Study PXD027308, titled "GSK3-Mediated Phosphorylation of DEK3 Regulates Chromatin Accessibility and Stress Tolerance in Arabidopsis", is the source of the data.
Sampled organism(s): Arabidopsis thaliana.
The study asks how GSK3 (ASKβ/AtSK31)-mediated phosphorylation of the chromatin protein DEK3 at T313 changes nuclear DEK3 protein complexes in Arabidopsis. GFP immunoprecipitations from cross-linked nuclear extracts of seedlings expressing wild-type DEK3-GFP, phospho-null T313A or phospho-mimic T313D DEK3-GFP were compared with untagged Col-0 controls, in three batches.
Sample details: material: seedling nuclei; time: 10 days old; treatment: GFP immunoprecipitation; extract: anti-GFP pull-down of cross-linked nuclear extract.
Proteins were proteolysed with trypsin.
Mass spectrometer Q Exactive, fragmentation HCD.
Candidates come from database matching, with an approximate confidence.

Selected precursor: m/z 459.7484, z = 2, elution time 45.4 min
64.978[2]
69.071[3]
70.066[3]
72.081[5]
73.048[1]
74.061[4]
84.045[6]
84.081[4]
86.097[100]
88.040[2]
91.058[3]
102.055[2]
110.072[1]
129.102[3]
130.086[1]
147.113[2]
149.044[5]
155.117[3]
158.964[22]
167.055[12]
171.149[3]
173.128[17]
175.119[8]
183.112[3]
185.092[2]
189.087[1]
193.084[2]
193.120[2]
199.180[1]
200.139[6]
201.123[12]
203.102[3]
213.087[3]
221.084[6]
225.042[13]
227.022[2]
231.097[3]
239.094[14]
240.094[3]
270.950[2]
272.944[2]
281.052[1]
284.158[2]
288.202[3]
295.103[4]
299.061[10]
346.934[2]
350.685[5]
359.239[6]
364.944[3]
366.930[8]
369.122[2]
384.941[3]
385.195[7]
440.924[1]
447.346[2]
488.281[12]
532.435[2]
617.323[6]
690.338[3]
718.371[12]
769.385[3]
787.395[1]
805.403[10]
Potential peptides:
1) ISTEEAIR | secure, 99%
Theoretical neutral mass: 917.4818 Da
Precursor error: +0.5 ppm
Measured neutral mass: 917.482 Da
Stretches of unproven order: none
Labelled peaks: 86.10 L/I immonium | 173.13 a2 | 201.12 b2 | 488.28 y4 | 718.37 y6 | 805.40 y7 | 175.12 y1 | 617.32 y5 | 84.05 E-H2O immonium | 359.24 y3 | 350.69 y6-H2O^2 | 74.06 T immonium | 213.09 int TE-H2O | 183.11 b2-H2O | 231.10 int TE | 203.10 int TE-CO | 288.20 y2 | 284.16 b3-H2O | 102.06 E immonium | 189.09 int ST | 787.40 y7-H2O